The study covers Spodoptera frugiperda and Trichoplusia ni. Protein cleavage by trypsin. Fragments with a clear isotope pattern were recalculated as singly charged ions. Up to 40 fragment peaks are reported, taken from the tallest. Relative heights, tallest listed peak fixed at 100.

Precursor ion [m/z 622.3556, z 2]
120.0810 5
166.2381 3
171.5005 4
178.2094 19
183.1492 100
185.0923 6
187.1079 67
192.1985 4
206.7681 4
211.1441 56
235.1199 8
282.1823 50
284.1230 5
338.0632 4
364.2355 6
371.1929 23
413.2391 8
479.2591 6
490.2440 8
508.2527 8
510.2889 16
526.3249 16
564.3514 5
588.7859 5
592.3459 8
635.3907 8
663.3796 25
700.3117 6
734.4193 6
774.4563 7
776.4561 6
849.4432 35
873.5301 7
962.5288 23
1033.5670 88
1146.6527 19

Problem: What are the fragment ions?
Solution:
mz,ion
183.1492,a2
1033.5670,y10
187.1079,y2
211.1441,b2
282.1823,b3
849.4432,y8
371.1929,y4
962.5288,y9
1146.6527,y11
510.2889,b5
235.1199,internal HP
413.2391,internal LAID
490.2440,y5-H2O
508.2527,y5
479.2591,internal DLLH
734.4193,y7
364.2355,internal LLH
185.0923,internal PS

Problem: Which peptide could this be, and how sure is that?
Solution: PLAIDLLHPSPA (99%)

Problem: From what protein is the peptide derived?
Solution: 40S ribosomal protein S27 (LOC118278112, Q962Q3, Spodoptera frugiperda), residues 2 to 13.